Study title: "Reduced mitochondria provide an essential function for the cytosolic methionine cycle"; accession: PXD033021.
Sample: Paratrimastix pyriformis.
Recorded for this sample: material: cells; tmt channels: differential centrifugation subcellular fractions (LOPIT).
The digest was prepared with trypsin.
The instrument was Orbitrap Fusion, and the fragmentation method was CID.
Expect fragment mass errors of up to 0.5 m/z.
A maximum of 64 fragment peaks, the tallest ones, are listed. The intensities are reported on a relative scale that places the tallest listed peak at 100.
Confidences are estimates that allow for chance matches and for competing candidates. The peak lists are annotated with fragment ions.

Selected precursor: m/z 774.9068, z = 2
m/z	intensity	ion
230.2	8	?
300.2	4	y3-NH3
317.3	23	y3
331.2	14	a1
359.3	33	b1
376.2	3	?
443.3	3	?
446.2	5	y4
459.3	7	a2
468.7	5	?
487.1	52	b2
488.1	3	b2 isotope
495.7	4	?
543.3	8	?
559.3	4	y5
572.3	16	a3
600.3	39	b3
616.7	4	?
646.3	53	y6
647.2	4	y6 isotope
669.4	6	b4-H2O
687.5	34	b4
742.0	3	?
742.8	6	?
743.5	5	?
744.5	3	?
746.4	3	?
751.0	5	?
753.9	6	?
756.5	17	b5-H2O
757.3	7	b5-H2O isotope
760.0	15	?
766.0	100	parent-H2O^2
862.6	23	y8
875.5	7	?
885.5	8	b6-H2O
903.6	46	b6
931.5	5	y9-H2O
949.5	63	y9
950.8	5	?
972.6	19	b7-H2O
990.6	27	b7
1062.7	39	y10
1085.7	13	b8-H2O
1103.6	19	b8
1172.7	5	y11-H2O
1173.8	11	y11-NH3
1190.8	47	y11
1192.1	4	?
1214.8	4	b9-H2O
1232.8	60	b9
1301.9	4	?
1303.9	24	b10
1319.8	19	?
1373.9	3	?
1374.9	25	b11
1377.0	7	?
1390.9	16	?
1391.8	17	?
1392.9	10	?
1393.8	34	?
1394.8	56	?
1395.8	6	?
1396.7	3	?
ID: [TMT6plex]-EQLSSESLEAAR
How sure: firm
Modifications: a TMT 6/10/11-plex tag on the N-terminus | Theoretical neutral mass: 1547.7994 Da | Precursor error: -0.2 ppm | Share of listed intensity explained: 76% | Backbone bonds with an ion: 10 of 11 | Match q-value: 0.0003 | Source protein: 60S ribosomal protein L10 (PAPYR_5334, A0ABQ8UHV8) | Position in protein: 58-69 | Organism: Paratrimastix pyriformis | Stretches of unproven order: S5-E6